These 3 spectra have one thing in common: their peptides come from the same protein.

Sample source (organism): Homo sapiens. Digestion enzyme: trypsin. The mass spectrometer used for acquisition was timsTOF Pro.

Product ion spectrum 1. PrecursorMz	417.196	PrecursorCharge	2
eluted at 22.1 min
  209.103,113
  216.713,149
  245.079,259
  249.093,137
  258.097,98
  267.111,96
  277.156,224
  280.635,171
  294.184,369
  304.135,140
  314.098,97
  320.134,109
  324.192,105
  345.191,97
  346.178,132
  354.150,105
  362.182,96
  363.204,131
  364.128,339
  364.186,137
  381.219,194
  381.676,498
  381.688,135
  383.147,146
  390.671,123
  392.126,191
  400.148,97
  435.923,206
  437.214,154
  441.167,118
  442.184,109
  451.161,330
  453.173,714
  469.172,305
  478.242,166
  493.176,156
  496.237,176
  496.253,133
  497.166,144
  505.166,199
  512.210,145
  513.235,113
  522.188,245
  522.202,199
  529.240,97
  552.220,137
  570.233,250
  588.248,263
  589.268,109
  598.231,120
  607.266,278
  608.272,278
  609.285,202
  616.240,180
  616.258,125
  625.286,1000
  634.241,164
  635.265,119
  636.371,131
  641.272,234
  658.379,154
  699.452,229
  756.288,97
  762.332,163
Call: AHEDSFK
Probability correct: 95%
Also possible: none in contention
Ion assignments: 294.184 [y2], 381.219 [y3], 496.237 [y4], 625.286 [y5], 762.332 [y6], 381.676 [y6++], 209.103 [b2], 453.173 [b4], 277.156 [y2-NH3], 363.204 [y3-H2O], 364.186 [y3-NH3], 607.266 [y5-H2O], 304.135 [y5-H2O++], 320.134 [b3-H2O], 522.188 [b5-H2O], 469.172 [internal HEDS]

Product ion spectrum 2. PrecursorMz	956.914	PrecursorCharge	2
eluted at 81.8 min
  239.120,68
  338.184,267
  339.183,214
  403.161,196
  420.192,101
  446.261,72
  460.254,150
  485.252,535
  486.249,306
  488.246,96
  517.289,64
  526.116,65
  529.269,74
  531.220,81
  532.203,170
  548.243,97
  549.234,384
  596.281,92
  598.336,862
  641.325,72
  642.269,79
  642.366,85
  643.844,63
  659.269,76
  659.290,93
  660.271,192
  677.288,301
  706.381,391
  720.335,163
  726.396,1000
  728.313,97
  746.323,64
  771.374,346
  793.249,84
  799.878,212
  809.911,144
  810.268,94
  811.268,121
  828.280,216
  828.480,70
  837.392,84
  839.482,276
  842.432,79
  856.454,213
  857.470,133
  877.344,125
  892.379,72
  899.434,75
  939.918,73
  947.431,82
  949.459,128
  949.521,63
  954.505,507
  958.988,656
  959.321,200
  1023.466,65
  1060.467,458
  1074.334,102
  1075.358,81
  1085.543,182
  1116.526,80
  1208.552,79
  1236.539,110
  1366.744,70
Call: QQYEQC[Trioxidation]MDLQLFYR
Probability correct: 90%
Also possible: none in contention
Ion assignments: 338.184 [y2], 485.252 [y3], 598.336 [y4], 726.396 [y5], 839.482 [y6], 954.505 [y7], 1085.543 [y8], 1236.539 [y9], 420.192 [b3], 549.234 [b4], 677.288 [b5], 828.280 [b6], 959.321 [b7], 1074.334 [b8], 403.161 [b3-NH3], 531.220 [b4-H2O], 532.203 [b4-NH3], 659.269 [b5-H2O], 660.271 [b5-NH3], 810.268 [b6-H2O], 811.268 [b6-NH3]

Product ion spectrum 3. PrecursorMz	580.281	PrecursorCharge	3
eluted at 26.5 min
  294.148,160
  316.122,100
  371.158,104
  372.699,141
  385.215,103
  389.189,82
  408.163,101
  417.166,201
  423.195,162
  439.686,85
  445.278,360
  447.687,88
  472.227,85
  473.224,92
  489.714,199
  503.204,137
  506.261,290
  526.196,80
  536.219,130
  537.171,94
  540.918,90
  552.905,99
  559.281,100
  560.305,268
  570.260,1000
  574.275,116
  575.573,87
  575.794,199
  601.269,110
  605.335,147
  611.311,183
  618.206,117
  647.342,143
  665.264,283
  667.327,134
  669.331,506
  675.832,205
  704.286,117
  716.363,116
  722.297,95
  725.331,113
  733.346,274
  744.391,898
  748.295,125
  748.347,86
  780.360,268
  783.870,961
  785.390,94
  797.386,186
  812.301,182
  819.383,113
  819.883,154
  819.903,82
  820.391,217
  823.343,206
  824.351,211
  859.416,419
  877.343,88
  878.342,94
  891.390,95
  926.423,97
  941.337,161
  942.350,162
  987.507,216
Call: TATDEAYKDPSN[Deamidated]LQGK
Probability correct: 95%
Also possible: none in contention
Ion assignments: 445.278 [y4], 560.305 [y5], 647.342 [y6], 744.391 [y7], 372.699 [y7++], 859.416 [y8], 987.507 [y9], 575.794 [y10++], 611.311 [y11++], 675.832 [y12++], 733.346 [y13++], 783.870 [y14++], 819.383 [y15++], 371.158 [b4-H2O], 574.275 [prec-H2O+++], 417.166 [internal ATDE], 819.883 [y15++ 13C], 820.391 [y15++ 13C2]

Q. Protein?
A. Spectrin alpha chain, non-erythrocytic 1 (SPTAN1, Q13813).